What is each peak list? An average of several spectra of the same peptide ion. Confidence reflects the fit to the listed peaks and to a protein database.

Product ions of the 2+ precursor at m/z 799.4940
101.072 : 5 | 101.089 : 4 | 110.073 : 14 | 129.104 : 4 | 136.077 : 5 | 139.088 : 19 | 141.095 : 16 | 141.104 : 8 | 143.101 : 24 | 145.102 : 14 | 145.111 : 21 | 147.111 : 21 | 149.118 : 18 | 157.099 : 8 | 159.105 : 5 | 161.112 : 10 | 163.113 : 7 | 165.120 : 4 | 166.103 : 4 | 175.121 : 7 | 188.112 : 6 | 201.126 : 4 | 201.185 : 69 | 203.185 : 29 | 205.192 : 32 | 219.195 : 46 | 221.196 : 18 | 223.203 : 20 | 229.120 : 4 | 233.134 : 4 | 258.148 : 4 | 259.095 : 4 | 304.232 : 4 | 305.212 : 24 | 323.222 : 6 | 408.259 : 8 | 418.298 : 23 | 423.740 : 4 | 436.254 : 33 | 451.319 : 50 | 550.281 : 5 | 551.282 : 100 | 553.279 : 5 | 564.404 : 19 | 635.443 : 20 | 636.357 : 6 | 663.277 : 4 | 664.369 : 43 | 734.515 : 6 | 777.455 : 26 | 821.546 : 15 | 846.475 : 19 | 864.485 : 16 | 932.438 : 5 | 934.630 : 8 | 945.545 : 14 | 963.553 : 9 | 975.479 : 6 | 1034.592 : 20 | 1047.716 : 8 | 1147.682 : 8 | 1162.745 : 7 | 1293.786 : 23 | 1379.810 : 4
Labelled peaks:
| m/z | ion |
|---|---|
| 551.282 | b2 |
| 451.319 | y1 |
| 664.369 | b3 |
| 436.254 | b1 |
| 777.455 | b4 |
| 305.212 | intact tag |
| 1034.592 | b7 |
| 635.443 | y3 |
| 564.404 | y2 |
| 846.475 | b5-H2O |
| 864.485 | b5 |
| 821.546 | y5 |
| 945.545 | b6-H2O |
| 963.553 | b6 |
| 934.630 | y6 |
| 1047.716 | y7 |
| 408.259 | a1 |
| 1147.682 | b8 |
| 1162.745 | y8 |
| 734.515 | y4 |
| 258.148 | internal SVA |
| 201.126 | internal IS |
| 229.120 | internal DI |
Call: (itraq8)-MDIISVALK(itraq8) - very high, 99%
Modified residues: an iTRAQ 8-plex tag on the N-terminus and an iTRAQ 8-plex tag on K9 | Chemical formula: C58[13C]14H128N16[15N]2O19S | Theoretical neutral mass: 1596.9734 Da | Share of listed intensity explained: 46% | Residues the ladder does not order: none

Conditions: The sample was sourced from Escherichia coli. Fragmented using HCD.